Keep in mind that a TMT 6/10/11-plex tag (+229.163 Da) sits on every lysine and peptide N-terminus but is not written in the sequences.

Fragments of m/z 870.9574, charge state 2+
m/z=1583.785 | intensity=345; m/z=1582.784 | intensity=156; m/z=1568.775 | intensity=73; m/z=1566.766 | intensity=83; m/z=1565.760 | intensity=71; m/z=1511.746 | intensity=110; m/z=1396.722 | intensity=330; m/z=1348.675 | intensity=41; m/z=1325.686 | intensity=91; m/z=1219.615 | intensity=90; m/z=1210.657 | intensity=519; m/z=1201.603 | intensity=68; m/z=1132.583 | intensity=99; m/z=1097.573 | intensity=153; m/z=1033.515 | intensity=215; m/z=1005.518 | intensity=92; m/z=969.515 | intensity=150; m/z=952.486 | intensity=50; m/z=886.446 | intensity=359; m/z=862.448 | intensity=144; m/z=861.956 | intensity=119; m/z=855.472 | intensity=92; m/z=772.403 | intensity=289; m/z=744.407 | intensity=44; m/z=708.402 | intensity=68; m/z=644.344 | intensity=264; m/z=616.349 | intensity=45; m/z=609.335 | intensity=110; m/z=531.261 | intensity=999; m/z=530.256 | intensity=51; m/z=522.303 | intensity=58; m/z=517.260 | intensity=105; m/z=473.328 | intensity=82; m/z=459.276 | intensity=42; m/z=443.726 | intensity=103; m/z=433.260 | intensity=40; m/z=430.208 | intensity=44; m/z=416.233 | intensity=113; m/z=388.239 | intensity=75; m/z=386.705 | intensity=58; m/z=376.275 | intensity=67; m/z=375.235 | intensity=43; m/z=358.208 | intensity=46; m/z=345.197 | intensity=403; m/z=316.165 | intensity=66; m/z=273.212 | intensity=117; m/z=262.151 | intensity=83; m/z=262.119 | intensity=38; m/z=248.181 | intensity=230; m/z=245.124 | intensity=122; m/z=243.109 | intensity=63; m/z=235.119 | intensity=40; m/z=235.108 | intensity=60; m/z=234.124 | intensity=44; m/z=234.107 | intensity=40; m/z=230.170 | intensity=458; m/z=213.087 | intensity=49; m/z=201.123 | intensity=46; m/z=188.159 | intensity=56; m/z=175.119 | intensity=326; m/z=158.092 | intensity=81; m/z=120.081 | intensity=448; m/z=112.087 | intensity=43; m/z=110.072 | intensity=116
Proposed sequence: DADIQNFVSFISR
Match probability: 99%
Competing matches: none close
Matched intensity: 77%
Backbone bonds with an ion: 12 of 12
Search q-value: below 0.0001
Source protein: Enoyl-CoA delta isomerase 1, mitochondrial (ECI1, A0A9L0T0L9)
Organism: Equus caballus
Order not fixed by the main ion series: none
Marked peaks:
Imm-R-NH3 112.087
Imm-F 120.081
y1-NH3 158.092
y1 175.119
int(IS) 201.123
cleaved tag 230.170
int(NF-CO) 234.124
int(SF) 235.108
int(QN) 243.109
y2-NH3 245.124
int(NF) 262.119
y2 262.151
b1 345.197
y3-NH3 358.208
y3 375.235
a2 388.239
b2 416.233
y4 522.303
b3 531.261
y5 609.335
a4 616.349
b4 644.344
y6 708.402
a5 744.407
b5 772.403
y7 855.472
precursor-H2O²⁺ 861.956
precursor-NH3²⁺ 862.448
b6 886.446
y8-NH3 952.486
y8 969.515
a7 1005.518
b7 1033.515
y9 1097.573
b8 1132.583
b9-H2O 1201.603
y10 1210.657
b9 1219.615
y11 1325.686
b10-H2O 1348.675
y12 1396.722

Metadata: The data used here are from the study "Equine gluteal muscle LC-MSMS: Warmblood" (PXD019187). Taxon: Equus caballus. Experimental condition: strain: Warmblood; material: gluteus medius muscle; mixed groups: myofibrillar myopathy and control horses in one TMT10 set; extract: RIPA buffer protein extract, tryptic peptides. Proteolysis: trypsin. Spectra were acquired on Q Exactive HF.